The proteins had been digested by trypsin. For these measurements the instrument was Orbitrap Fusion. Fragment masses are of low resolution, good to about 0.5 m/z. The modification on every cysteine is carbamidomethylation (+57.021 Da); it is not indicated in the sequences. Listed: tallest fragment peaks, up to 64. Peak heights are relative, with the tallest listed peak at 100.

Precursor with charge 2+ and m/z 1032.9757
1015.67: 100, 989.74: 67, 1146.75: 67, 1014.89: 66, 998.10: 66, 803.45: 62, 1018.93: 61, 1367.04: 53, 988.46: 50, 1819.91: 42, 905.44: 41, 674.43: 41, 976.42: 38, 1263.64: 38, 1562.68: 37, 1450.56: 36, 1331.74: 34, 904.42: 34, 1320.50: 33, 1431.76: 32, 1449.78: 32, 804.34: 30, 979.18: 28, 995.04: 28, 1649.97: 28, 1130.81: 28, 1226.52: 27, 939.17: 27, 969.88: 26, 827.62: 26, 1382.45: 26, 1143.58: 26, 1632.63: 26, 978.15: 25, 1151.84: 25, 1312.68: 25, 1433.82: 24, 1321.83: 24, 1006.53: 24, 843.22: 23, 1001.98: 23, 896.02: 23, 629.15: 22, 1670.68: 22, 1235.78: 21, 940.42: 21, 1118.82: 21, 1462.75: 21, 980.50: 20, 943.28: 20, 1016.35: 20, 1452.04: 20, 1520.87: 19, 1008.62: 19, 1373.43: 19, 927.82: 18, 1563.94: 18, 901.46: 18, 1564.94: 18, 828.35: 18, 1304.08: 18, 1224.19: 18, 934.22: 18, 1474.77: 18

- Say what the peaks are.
  y6	674.43
y7	803.45
y7 13C	804.34
b9-H2O	901.46
y8	904.42
b11-H2O	1143.58
y10	1146.75
y12	1320.50
y13	1449.78
b14	1462.75
y14	1562.68
y15	1649.97
b17	1819.91

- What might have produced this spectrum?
  DANDSIESSELTEAEEVVK (prob. 99%)